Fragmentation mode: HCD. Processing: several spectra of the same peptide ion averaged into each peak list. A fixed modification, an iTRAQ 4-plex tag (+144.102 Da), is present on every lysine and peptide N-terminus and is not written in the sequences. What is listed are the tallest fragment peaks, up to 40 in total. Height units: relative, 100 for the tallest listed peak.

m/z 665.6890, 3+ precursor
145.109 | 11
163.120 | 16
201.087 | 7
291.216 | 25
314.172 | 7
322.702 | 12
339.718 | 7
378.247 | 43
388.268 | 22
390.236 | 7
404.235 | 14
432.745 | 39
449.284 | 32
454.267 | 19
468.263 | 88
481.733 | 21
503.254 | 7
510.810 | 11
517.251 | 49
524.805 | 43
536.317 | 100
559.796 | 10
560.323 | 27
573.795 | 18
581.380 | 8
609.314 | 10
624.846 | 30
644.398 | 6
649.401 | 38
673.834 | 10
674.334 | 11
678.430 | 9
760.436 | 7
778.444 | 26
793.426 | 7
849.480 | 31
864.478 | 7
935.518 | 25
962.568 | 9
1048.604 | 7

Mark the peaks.
291.216 y1 +K
378.247 y2 +S
449.284 y3 +A
536.317 y4 +S
649.401 y5 +I
778.444 y6 +E
849.480 y7 +A
962.568 y8 +L
481.733 b6²⁺
517.251 b7²⁺ +A
573.795 b8²⁺ +L
609.314 b9²⁺ +A
673.834 b10²⁺ +E
760.436 y6-H2O
644.398 b4-H3PO4
322.702 b4-H3PO4²⁺
404.235 b5-H3PO4²⁺
864.478 b6-H3PO4
432.745 b6-H3PO4²⁺
935.518 b7-H3PO4
468.263 b7-H3PO4²⁺
1048.604 b8-H3PO4
524.805 b8-H3PO4²⁺
560.323 b9-H3PO4²⁺
624.846 b10-H3PO4²⁺
201.087 internal-AE
314.172 internal-LAE
145.109 intact tag
674.334 b10²⁺ iso1

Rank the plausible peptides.
KTGS(+79.97)YGALAEISASK
Probability: 85%
Next best: KT(+79.97)GSYGALAEISASK (15%)

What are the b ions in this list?
b6, b7, b8, b9 and b10.

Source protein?
Protein phosphatase 1 regulatory subunit 12A (Ppp1r12a, Q9DBR7), residues 442 to 456.

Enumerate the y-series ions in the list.
y1, y2, y3, y4, y5, y6, y7 and y8.